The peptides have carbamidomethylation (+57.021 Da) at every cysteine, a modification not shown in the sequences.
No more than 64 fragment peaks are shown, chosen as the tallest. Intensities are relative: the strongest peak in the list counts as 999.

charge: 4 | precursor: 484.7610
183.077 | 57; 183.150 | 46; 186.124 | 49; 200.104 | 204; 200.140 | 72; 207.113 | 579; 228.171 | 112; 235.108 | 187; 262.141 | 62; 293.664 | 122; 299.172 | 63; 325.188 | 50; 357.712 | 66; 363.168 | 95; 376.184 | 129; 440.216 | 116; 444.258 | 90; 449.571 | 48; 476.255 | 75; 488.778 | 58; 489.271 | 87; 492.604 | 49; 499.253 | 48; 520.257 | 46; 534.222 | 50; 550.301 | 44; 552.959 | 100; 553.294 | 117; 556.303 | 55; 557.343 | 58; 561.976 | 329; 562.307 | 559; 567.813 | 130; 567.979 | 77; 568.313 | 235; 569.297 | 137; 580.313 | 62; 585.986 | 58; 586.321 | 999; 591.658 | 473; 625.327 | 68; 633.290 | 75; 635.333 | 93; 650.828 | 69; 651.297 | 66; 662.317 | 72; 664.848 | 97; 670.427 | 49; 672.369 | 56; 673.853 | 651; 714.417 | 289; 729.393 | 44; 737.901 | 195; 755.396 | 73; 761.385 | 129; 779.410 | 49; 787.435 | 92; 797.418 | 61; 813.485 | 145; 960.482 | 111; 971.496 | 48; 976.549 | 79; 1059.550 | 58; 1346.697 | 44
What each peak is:
262.141: y_2
376.184: y_3
489.271: y_4
586.321: y_5
293.664: y_5²⁺
714.417: y_6
357.712: y_6²⁺
813.485: y_7
976.549: y_8
488.778: y_8²⁺
567.813: y_10²⁺
625.327: y_11²⁺
1346.697: y_12
673.853: y_12²⁺
449.571: y_12³⁺
737.901: y_13²⁺
787.435: y_14²⁺
567.979: y_15³⁺
591.658: y_16³⁺
235.108: b_2
363.168: b_3
960.482: b_9
568.313: y_5-H2O
569.297: y_5-NH3
664.848: y_12-H2O²⁺
729.393: y_13-NH3²⁺
207.113: a_2
200.104: internal AQ
228.171: internal VK
299.172: internal AQV
325.188: internal PLN
440.216: internal PLND
534.222: internal PDGTY
633.290: internal PDGTYV
Rank 1: YAQVKPDGTYVKPLNDK (firm)
Modifications: none
Elemental formula: C88H138N22O27
Calculated monoisotopic mass: 1935.0102 Da
Matched intensity: 69%
Neutral mass: 1935.015 Da
Stretches of unproven order: G8-T9, D16-K17

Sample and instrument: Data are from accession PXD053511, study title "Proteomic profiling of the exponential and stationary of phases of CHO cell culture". Species: Cricetulus griseus. Conditions of this sample: strain: CHO-K1GS (non-antibody producing); material: cell pellet; medium: CD FortiCHO with 4 mM L-glutamine; treatment: cycloheximide before harvest; dose: 100 µg/ml for 5 min; time: 96 h (exponential phase). Digestion of the proteins employed trypsin. The instrument was Orbitrap Eclipse, and the fragmentation method was HCD.